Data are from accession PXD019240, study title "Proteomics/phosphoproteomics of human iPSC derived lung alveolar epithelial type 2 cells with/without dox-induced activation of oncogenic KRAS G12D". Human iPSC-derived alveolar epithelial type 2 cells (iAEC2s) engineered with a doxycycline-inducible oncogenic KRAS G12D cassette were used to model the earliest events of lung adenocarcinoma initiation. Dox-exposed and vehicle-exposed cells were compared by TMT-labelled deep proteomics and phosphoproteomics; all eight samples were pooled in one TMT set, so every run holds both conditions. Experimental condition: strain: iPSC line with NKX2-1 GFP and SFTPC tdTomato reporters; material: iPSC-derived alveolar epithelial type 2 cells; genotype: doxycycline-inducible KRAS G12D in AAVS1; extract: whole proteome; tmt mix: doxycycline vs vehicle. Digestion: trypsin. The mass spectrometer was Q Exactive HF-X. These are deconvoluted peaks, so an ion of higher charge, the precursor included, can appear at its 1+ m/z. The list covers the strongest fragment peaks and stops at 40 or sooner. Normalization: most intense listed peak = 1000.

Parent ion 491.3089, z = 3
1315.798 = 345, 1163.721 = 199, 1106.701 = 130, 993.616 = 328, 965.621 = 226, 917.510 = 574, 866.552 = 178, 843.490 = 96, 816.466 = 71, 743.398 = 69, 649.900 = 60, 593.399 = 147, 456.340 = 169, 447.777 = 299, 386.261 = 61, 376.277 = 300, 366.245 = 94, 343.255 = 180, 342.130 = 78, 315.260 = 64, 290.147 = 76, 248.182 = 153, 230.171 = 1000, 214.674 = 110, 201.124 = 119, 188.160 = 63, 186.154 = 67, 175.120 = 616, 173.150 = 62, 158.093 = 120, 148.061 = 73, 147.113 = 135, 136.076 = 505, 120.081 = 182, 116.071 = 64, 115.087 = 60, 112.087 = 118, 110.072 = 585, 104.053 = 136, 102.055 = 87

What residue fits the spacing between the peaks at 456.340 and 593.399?
Between the peaks lies a gap of 137.059, matching histidine (H), for which the residue mass is 137.059.

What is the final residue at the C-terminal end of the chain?
It is arginine (R).

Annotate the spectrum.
[(175.120, "y1+ +R"), (343.255, "b1+ +[TMT6plex]-L"), (456.340, "b2+ +L"), (593.399, "b3+ +H"), (158.093, "y1-NH3+"), (315.260, "a1+"), (102.055, "immonium E"), (110.072, "immonium H"), (112.087, "immonium R-NH3"), (120.081, "immonium F"), (230.171, "tag ion")]

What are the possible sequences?
[TMT6plex]-LLHAEFK[TMT6plex]R - highly likely

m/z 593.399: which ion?
The ion b3+ gives the peak at m/z 593.399; it corresponds to the first 3 residues (LLH), charge 1+.

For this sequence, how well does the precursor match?
The calculated m/z is 491.3098, so the error is -1.9 ppm.